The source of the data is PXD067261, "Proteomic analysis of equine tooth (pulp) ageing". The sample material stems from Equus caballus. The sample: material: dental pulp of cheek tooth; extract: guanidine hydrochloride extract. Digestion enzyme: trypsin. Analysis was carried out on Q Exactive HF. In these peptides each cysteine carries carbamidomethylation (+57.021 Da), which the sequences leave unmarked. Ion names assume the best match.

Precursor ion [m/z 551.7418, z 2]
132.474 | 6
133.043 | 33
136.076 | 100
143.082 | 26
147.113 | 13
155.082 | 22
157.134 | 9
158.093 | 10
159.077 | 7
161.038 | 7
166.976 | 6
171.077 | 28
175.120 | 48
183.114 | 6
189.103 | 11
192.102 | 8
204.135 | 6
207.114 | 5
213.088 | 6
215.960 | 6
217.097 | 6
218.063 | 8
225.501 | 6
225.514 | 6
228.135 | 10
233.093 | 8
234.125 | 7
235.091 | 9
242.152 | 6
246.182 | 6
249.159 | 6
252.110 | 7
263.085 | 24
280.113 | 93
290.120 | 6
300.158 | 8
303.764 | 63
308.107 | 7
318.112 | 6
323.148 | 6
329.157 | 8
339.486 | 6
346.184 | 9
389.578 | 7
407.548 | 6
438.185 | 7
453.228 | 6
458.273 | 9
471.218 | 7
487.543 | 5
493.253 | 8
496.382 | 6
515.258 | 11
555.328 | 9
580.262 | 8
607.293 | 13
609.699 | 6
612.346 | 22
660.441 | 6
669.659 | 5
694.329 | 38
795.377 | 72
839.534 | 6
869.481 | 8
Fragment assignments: 175.120 y1 +R; 346.184 y3 +NG; 493.253 y4 +F; 607.293 y5 +N; 694.329 y6 +S; 795.377 y7 +T; 308.107 b2 +CF; 158.093 y1-NH3; 329.157 y3-NH3; 133.043 a1; 280.113 a2
Putative peptide: CFTSNFNGR (prob. 99%)
Monoisotopic mass: 1101.4662 Da | Share of listed intensity explained: 36% | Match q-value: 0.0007 | Protein's organism: Equus caballus | Specificity: one end was not made by the enzyme